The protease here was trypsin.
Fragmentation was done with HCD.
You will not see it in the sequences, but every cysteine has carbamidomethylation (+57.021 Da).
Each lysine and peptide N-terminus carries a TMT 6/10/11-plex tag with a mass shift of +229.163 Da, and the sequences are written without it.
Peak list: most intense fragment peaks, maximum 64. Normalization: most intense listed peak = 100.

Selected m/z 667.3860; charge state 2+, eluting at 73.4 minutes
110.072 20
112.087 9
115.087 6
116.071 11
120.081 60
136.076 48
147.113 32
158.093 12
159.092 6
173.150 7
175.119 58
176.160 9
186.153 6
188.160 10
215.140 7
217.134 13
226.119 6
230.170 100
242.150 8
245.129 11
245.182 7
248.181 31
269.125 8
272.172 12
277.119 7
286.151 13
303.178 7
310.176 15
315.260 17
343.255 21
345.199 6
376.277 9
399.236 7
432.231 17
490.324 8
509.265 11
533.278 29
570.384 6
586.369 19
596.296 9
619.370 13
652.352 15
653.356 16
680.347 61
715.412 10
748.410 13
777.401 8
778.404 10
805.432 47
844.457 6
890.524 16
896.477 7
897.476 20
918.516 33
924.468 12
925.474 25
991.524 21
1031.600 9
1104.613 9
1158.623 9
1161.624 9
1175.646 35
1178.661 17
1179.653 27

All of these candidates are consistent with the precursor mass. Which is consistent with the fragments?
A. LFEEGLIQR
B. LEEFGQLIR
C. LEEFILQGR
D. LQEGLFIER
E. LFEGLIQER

The answer is A. b and y ions matched to peaks: 13 for A, 6 for B, 5 for C, 4 for D and 7 for E.

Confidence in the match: firm
Annotated peaks: 112.087 -> imm(R-NH3) | 120.081 -> imm(F) | 158.093 -> y1-NH3 | 175.119 -> y1 | 230.170 -> intact tag | 286.151 -> y2-NH3 | 303.178 -> y2 | 315.260 -> a1 | 343.255 -> b1 | 399.236 -> y3-NH3 | 490.324 -> b2 | 586.369 -> y5 | 619.370 -> b3 | 715.412 -> y6 | 748.410 -> b4 | 805.432 -> b5 | 844.457 -> y7 | 890.524 -> a6 | 918.516 -> b6 | 991.524 -> y8 | 1031.600 -> b7